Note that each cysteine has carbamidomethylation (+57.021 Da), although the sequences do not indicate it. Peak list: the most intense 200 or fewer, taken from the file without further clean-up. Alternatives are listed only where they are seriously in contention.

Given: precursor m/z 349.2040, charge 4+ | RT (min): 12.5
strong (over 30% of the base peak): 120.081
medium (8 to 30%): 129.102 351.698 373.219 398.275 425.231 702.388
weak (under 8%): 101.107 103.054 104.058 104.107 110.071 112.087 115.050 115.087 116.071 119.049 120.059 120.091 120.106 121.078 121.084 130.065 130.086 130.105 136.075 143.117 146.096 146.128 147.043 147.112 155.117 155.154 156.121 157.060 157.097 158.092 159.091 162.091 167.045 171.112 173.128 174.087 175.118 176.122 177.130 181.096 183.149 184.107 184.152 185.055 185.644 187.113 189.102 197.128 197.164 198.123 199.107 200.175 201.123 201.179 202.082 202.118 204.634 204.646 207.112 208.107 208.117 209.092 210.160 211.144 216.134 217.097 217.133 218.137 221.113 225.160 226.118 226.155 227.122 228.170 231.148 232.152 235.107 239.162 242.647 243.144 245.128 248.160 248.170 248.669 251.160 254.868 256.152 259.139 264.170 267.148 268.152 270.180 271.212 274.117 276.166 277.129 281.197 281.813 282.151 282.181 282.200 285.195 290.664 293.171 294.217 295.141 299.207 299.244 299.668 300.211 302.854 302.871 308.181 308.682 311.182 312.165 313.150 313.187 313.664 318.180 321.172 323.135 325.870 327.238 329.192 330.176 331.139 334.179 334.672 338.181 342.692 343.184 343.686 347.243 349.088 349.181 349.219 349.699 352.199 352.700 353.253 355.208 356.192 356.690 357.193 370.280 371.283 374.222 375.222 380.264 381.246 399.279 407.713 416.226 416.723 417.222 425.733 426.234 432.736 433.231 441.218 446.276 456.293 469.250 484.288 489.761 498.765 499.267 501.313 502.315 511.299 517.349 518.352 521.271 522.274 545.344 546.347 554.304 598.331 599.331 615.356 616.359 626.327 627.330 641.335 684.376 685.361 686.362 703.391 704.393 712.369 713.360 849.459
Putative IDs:
* KVAVFFSNKPTR - 99%
Calculated mass: 1392.7878 Da
Error: -0.6 ppm
Share of listed intensity explained: 69%
Bonds covered: 10 of 11
Species: Mus musculus
Precursor neutral mass: 1392.787 Da
What each peak is: a1 = 101.107, imm. R-NH3 = 112.087, imm. F = 120.081, int. VA-CO = 143.117, y1-NH3 = 158.092, int. VA = 171.112, int. SN-CO = 174.087, y1 = 175.118, y1 iso1 = 176.122, int. PT-H2O = 181.096, y3++ = 187.113, int. PT = 199.107, a2 = 200.175, a2 iso1 = 201.179, int. SN = 202.082, int. FS-CO = 207.112, int. FS-CO iso1 = 208.117, b2-H2O = 210.160, b2-NH3 = 211.144, int. FS-H2O = 217.097, int. KP = 226.155, b2 = 228.170, int. FS = 235.107, y4-NH3++ = 242.647, int. NK = 243.144, y4++ = 251.160, y2-NH3 = 259.139, b5-H2O++ = 264.170, int. VAV = 270.180, a3 = 271.212, y2 = 276.166, b3-H2O = 281.197, b3-NH3 = 282.181, b3 = 299.207, y5-NH3++ = 299.668, b3 iso1 = 300.211, y5++ = 308.181, y5++ iso1 = 308.682, int. SNK-H2O = 312.165, int. AVF = 318.180, int. SNK = 330.176, y6-H2O++ = 342.692, y6-NH3++ = 343.184, y6-NH3++ iso1 = 343.686, y6++ = 351.698, y6++ iso1 = 352.199, y6++ iso2 = 352.700, y3-H2O = 355.208, y3-NH3 = 356.192, y3-NH3 iso1 = 357.193, a4 = 370.280, a4 iso1 = 371.283, y3 = 373.219, y3 iso1 = 374.222, y3 iso2 = 375.222, b4-H2O = 380.264, b4-NH3 = 381.246, b4 = 398.275, b4 iso1 = 399.279, y7-H2O++ = 416.226, y7++ = 425.231, y7++ iso1 = 425.733, y7++ iso2 = 426.234, y4-NH3 = 484.288, y8-H2O++ = 489.761, y8++ = 498.765, y8++ iso1 = 499.267, y4 = 501.313, y4 iso1 = 502.315, b9++ = 511.299, a5 = 517.349, a5 iso1 = 518.352, b5 = 545.344, b5 iso1 = 546.347, y5-NH3 = 598.331, y5-NH3 iso1 = 599.331, y5 = 615.356, y5 iso1 = 616.359, y6-H2O = 684.376, y6-NH3 = 685.361, y6-NH3 iso1 = 686.362, y6 = 702.388, y6 iso1 = 703.391, y6 iso2 = 704.393, y7 = 849.459

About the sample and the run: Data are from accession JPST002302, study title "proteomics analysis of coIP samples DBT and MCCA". The origin of the sample is Mus musculus. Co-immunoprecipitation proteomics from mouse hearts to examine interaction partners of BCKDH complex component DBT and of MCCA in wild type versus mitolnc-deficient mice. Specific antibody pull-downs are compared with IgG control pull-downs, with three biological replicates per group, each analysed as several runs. The peptides result from digestion with trypsin. Data were collected with HCD fragmentation on Q Exactive.